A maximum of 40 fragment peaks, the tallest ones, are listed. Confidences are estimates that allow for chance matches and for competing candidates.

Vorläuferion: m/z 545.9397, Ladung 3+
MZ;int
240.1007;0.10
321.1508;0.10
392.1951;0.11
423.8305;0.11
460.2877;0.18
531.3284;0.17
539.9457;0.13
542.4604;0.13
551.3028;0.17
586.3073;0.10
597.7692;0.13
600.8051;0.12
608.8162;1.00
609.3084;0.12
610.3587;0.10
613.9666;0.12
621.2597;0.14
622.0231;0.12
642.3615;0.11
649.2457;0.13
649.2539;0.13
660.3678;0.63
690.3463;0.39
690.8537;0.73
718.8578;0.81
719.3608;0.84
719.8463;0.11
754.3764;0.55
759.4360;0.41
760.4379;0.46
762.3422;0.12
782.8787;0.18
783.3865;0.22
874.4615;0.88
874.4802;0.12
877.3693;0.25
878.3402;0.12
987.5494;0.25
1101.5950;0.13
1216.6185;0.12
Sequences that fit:
1. AGAGYN(+0.98)NIDVEAANKK, probability 95%
Elemental formula: C69H110N20O26
Theoretical neutral mass: 1634.7900 Da
Error: +4.4 ppm
Bonds covered: 12 of 15
Species: Candidatus Lokiarchaeum
Fragment matches:
608.82: y11^2+
874.46: y8
719.36: y13^2+ isotope
718.86: y13^2+
660.37: y6
754.38: y14^2+
759.44: y7
690.35: y12^2+
987.55: y9
877.37: b9
783.39: y15^2+ isotope
782.88: y15^2+
460.29: y4
531.33: y5
551.30: y10^2+
621.26: a7
649.25: b7
1101.60: y10
762.34: b8
1216.62: y11
642.36: y6-H2O

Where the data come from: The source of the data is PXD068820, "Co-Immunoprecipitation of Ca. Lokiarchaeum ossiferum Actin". The biological source of the sample is Candidatus Lokiarchaeum ossiferum. Sample conditions: material: formaldehyde-crosslinked cell lysate; treatment: IgG beads (control); extract: immunoprecipitation, on-bead digest. Cleavage enzyme: trypsin. Source instrument: timsTOF HT.